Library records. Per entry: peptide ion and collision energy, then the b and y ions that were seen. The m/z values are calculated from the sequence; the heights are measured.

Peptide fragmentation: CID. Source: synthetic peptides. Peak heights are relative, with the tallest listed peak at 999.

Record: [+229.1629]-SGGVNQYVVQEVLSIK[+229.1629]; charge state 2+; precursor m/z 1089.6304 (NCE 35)
374.224	30	b2
376.276	609	y1
431.245	220	b3
489.360	400	y2
530.314	230	b4
572.861	20	y8^2+
576.392	849	y3
644.357	240	b5
689.476	490	y4
703.926	40	y10^2+
772.415	549	b6
788.544	529	y5
874.511	50	y13^2+
903.022	10	y14^2+
917.587	370	y6
931.533	10	y15^2+
935.478	739	b7
1034.547	999	b8
1045.646	849	y7
1133.615	729	b9
1144.714	579	y8
1243.782	410	y9
1261.674	350	b10
1390.716	609	b11
1406.846	280	y10
1489.785	430	b12
1534.904	90	y11
1602.869	450	b13
1648.947	180	y12
1689.901	180	b14
1748.016	30	y13
1802.985	30	b15
1862.058	60	y15

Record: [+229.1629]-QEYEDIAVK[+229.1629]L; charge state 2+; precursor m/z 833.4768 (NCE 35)
358.229	150	b1
487.271	260	b2
489.360	340	y2
588.428	230	y3
650.335	110	b3
659.465	320	y4
767.930	809	b9^2+
772.549	739	y5
779.377	210	b4
887.576	200	y6
894.404	999	b5
1007.488	250	b6
1016.619	130	y7
1078.525	310	b7
1177.594	280	b8
1179.682	300	y8
1308.725	180	y9

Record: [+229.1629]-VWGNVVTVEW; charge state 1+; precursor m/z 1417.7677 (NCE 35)
515.318	60	b2
572.339	40	b3
686.382	270	b4
785.451	490	b5
884.519	659	b6
985.567	480	b7
1084.635	450	b8
1089.536	50	y9
1213.678	999	b9

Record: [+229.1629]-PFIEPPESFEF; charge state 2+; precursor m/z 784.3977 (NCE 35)
295.129	30	y2
442.197	20	y3
474.291	20	b2
529.229	30	y4
587.375	140	b3
716.418	999	b4
755.325	10	y6
813.471	10	b5
852.377	779	y7
981.420	100	y8
1039.566	110	b7
1094.504	10	y9
1126.598	80	b8
1273.667	140	b9

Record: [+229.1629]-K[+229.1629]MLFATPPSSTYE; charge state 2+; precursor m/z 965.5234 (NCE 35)
575.857	80	b6^2+
587.428	60	b1
624.383	10	b7^2+
683.288	50	y6
716.425	90	b9^2+
718.469	40	b2
759.941	70	b10^2+
780.341	999	y7
810.465	100	b11^2+
831.553	100	b3
881.389	100	y8
891.997	70	b12^2+
978.621	130	b4
1049.658	310	b5
1099.494	10	y10
1150.706	899	b6
1431.843	10	b9
1518.875	10	b10

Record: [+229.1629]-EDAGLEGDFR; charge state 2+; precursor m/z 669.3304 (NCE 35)
322.187	839	y2
359.213	40	b1
474.240	240	b2
494.236	60	y4
545.277	30	b3
602.298	40	b4
715.382	60	b5
793.384	20	y7
844.425	140	b6
864.421	200	y8
901.446	20	b7
979.448	30	y9
1016.473	999	b8
1163.542	20	b9

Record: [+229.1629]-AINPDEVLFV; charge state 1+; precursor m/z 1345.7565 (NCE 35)
414.291	50	b2
528.334	250	b3
625.387	40	b4
740.414	519	b5
818.429	20	y7
869.457	649	b6
968.525	829	b7
1081.609	999	b8
1228.677	719	b9

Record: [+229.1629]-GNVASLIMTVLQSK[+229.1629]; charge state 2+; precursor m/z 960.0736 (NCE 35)
287.192	40	b1
376.276	370	y1
401.235	240	b2
463.308	420	y2
500.303	330	b3
518.307	20	y7^2+
571.340	470	b4
591.366	340	y3
631.391	50	y9^2+
658.372	509	b5
674.907	30	y10^2+
704.450	679	y4
710.426	10	y11^2+
771.456	789	b6
803.519	340	y5
816.981	20	y13^2+
884.540	909	b7
904.567	999	y6
1015.581	430	b8
1035.607	789	y7
1116.628	270	b9
1148.691	539	y8
1215.697	140	b10
1261.775	190	y9
1328.781	250	b11
1348.807	350	y10
1419.844	330	y11
1456.839	130	b12
1518.913	60	y12
1543.872	90	b13
1632.956	30	y13

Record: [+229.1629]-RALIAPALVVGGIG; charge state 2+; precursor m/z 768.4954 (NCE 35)
386.271	10	b1
402.235	20	y5
461.805	130	b7^2+
518.347	500	b8^2+
567.882	599	b9^2+
570.393	20	b3
617.416	559	b10^2+
645.927	320	b11^2+
674.437	999	b12^2+
683.477	110	b4
730.979	779	b13^2+
782.477	30	y9
853.514	30	y10
922.604	80	b7
1035.688	160	b8
1134.756	220	b9
1233.824	70	b10
1290.846	20	b11
1347.867	70	b12

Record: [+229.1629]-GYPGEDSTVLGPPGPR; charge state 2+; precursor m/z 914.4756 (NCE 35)
287.192	120	b1
426.246	10	y4
450.255	420	b2
523.299	90	y5
547.308	20	b3
580.320	150	y6
604.329	30	b4
689.852	20	y14^2+
693.404	120	y7
733.372	130	b5
771.383	30	y15^2+
792.473	60	y8
848.399	609	b6
893.520	80	y9
935.431	30	b7
980.552	829	y10
1036.479	80	b8
1095.579	190	y11
1135.547	140	b9
1224.622	40	y12
1248.631	170	b10
1281.643	90	y13
1305.652	170	b11
1378.696	999	y14
1402.705	10	b12
1541.759	60	y15
1556.779	10	b14
1653.832	30	b15

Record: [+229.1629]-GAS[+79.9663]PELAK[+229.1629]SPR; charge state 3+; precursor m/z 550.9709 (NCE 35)
175.119	10	y1
272.172	10	y2
358.229	20	b2
359.204	20	y3
394.253	50	y5^2+
450.795	180	y6^2+
515.316	140	y7^2+
525.227	110	b3
563.843	999	y8^2+
622.280	20	b4
646.854	20	b8^2+
647.342	20	y9^2+
690.370	20	b9^2+
716.462	30	y4
738.897	30	b10^2+
751.323	40	b5
864.407	10	b6

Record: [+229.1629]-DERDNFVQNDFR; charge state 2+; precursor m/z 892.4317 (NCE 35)
322.187	400	y2
345.197	60	b1
474.240	30	b2
551.257	10	y4
630.341	30	b3
655.815	80	y10^2+
674.328	20	b9^2+
679.316	20	y5
720.337	999	y11^2+
731.842	50	b10^2+
745.368	150	b4
778.384	20	y6
805.376	50	b11^2+
859.411	30	b5
925.453	20	y7
1006.479	10	b6
1039.496	220	y8
1105.548	20	b7
1154.522	60	y9
1233.606	10	b8
1310.624	10	y10
1347.649	20	b9
1439.666	30	y11
1462.676	480	b10
1609.744	20	b11

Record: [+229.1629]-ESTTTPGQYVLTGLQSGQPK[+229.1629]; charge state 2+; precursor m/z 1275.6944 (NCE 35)
359.213	23	b1
376.276	46	y1
446.245	80	b2
473.328	999	y2
547.292	115	b3
601.387	46	y3
629.372	23	y10^2+
648.340	368	b4
658.409	161	y4
745.441	299	y5
749.388	861	b5
760.438	11	y12^2+
846.441	11	b6
852.978	23	y14^2+
873.499	230	y6
901.504	80	y15^2+
903.462	92	b7
952.028	11	y16^2+
986.583	149	y7
1031.521	333	b8
1043.605	494	y8
1053.076	23	y18^2+
1096.592	34	y19^2+
1144.652	562	y9
1194.584	310	b9
1257.736	769	y10
1293.652	356	b10
1356.805	207	y11
1406.736	425	b11
1507.784	287	b12
1519.868	207	y12
1564.806	103	b13
1647.927	23	y13
1677.890	230	b14
1704.948	69	y14
1802.001	976	y15
1805.948	207	b15
1892.980	92	b16
1903.049	103	y16
1950.002	46	b17